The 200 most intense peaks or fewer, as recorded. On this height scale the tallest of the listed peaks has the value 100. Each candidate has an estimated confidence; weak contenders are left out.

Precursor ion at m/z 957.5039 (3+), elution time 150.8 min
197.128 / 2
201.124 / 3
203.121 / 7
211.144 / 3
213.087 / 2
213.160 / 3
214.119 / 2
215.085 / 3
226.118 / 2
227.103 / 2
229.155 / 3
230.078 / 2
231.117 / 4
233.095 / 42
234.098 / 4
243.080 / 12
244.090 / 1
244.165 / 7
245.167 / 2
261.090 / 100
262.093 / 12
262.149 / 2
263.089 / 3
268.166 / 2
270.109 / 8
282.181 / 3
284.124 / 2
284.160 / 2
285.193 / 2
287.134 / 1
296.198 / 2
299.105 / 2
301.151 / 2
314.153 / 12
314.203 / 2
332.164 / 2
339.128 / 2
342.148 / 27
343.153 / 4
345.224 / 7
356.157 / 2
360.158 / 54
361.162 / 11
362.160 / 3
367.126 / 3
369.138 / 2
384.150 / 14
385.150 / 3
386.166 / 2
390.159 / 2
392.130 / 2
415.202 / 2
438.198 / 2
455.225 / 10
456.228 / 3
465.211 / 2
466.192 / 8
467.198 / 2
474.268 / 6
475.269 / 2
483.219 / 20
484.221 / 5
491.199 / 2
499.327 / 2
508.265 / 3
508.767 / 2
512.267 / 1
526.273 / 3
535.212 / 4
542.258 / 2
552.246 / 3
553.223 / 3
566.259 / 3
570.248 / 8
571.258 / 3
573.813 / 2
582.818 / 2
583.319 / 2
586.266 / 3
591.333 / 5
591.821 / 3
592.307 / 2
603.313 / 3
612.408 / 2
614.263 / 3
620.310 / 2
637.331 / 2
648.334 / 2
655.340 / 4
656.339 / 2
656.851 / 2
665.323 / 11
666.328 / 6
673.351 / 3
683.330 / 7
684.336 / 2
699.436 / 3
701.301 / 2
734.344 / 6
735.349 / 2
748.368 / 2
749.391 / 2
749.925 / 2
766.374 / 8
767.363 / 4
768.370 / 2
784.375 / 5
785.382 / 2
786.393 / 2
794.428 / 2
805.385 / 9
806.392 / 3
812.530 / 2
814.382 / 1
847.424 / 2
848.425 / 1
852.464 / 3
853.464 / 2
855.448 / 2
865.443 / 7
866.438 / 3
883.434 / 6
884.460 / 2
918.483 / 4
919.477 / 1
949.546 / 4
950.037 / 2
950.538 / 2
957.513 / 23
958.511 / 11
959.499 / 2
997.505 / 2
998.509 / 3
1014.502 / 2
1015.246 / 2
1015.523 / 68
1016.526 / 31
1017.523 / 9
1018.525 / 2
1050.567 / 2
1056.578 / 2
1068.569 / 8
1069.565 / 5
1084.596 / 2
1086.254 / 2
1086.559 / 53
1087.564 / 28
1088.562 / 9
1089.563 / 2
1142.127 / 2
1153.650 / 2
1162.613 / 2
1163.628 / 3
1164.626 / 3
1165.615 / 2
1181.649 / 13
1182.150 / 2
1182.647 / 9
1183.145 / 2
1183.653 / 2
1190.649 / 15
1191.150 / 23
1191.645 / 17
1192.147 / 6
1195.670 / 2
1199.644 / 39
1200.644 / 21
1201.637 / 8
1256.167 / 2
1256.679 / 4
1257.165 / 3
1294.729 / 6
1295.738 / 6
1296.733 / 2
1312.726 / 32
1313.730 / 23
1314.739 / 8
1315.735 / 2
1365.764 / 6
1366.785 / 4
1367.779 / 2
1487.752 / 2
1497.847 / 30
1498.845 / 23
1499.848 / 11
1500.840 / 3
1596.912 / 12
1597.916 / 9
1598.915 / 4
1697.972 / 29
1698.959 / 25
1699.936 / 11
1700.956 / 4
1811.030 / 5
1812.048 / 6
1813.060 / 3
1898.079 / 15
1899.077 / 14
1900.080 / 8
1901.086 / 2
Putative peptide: EMVMPGDNVSITVK(cam)LIAPIAMEEGLR
Certainty: 90%
Chemical formula: C124H212N32O39S3
Monoisotopic mass: 2869.4752 Da
Explained intensity: 70%
Bonds covered: 18 of 25
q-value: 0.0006
Protein's organism: Cupriavidus metallidurans
Precursor neutral mass: 2869.490 Da
Peaks accounted for: {"201.124": "SI internal", "203.121": "MV-CO internal", "211.144": "PI internal", "214.119": "NV internal", "230.078": "DN internal", "231.117": "MV internal", "233.095": "a2", "234.098": "a2 iso1", "243.080": "b2-H2O", "261.090": "b2", "262.093": "b2 iso1", "270.109": "PGD internal", "282.181": "IAP internal", "285.193": "VK(cam) internal", "301.151": "NVS internal", "332.164": "a3", "342.148": "b3-H2O", "343.153": "b3-H2O iso1", "345.224": "y3", "360.158": "b3", "361.162": "b3 iso1", "384.150": "PGDN internal", "385.150": "PGDN internal iso1", "386.166": "GDNV internal", "474.268": "y4", "475.269": "y4 iso1", "483.219": "PGDNV internal", "484.221": "PGDNV internal iso1", "491.199": "b4", "499.327": "ITVK(cam) internal", "508.265": "y9^2", "508.767": "y9^2 iso1", "570.248": "PGDNVS internal", "603.313": "y5", "734.344": "y6", "735.349": "y6 iso1", "805.385": "y7", "806.392": "y7 iso1", "884.460": "b16-NH3^2", "949.546": "y17^2", "997.505": "y9-H2O", "1015.523": "y9", "1016.526": "y9 iso1", "1017.523": "y9 iso2", "1018.525": "y9 iso3", "1086.559": "y10", "1087.564": "y10 iso1", "1088.562": "y10 iso2", "1089.563": "y10 iso3", "1142.127": "y21^2", "1190.649": "y22^2", "1191.150": "y22^2 iso1", "1191.645": "y22^2 iso2", "1192.147": "y22^2 iso3", "1199.644": "y11", "1200.644": "y11 iso1", "1201.637": "y11 iso2", "1256.167": "y23^2", "1256.679": "y23^2 iso1", "1294.729": "y12-H2O", "1295.738": "y12-H2O iso1", "1296.733": "y12-H2O iso2", "1312.726": "y12", "1313.730": "y12 iso1", "1314.739": "y12 iso2", "1315.735": "y12 iso3", "1497.847": "y13", "1498.845": "y13 iso1", "1499.848": "y13 iso2", "1500.840": "y13 iso3", "1596.912": "y14", "1597.916": "y14 iso1", "1598.915": "y14 iso2", "1697.972": "y15", "1811.030": "y16", "1812.048": "y16 iso1", "1813.060": "y16 iso2", "1898.079": "y17", "1899.077": "y17 iso1", "1900.080": "y17 iso2", "1901.086": "y17 iso3"}

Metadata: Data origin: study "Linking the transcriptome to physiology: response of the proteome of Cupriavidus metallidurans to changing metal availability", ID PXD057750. The sample was taken from Cupriavidus metallidurans CH34. Conditions of this sample: medium: Tris-buffered mineral salt medium with sodium gluconate. Protein digestion was performed with trypsin. Acquisition: HCD on Orbitrap Exploris 480.